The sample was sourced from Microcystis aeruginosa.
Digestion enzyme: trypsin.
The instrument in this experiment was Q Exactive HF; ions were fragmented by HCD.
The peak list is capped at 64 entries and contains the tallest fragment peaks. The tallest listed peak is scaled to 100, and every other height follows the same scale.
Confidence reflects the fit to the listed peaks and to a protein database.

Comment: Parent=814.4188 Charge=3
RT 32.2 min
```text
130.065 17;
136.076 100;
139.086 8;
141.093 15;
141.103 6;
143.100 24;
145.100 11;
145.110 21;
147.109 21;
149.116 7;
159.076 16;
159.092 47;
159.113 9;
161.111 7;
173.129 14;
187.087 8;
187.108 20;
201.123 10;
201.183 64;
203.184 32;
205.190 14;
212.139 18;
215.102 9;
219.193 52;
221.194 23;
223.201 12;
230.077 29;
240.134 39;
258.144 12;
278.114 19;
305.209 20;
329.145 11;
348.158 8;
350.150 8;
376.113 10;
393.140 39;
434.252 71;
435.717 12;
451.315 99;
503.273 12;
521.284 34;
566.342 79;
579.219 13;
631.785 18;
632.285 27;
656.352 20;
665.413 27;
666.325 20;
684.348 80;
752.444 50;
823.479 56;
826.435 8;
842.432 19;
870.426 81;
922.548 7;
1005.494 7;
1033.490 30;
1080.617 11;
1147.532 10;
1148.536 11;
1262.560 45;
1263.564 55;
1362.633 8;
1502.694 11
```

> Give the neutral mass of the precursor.
That works out to 2440.235 Da: (m/z − 1.00728) × 3.

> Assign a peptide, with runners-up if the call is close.
[+304.2054]-ESYWYNDVGTVASVDK[+304.2054]
Confidence: 99%

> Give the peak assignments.
* 136.076 = imm. Y
* 451.315 = y1
* 870.426 = b4
* 684.348 = b3
* 566.342 = y2
* 434.252 = b1
* 823.479 = y5
* 1263.564 = b7 isotope
* 752.444 = y4
* 159.092 = imm. W
* 1262.560 = b7
* 393.140 = YND internal
* 240.134 = VGT-H2O internal
* 521.284 = b2
* 1033.490 = b5
* 230.077 = ND internal
* 665.413 = y3
* 656.352 = a3
* 187.108 = SV internal
* 305.209 = whole tag
* 278.114 = YN internal
* 842.432 = a4
* 159.076 = GT internal
* 173.129 = TV-CO internal
* 579.219 = WYND internal
* 503.273 = b2-H2O
* 258.144 = VGT internal
* 1080.617 = y8
* 1148.536 = b6 isotope
* 329.145 = NDV internal
* 1147.532 = b6
* 201.123 = TV internal
* 215.102 = DV internal
* 159.113 = SV-CO internal
* 350.150 = YW internal
* 922.548 = y6
* 1005.494 = a5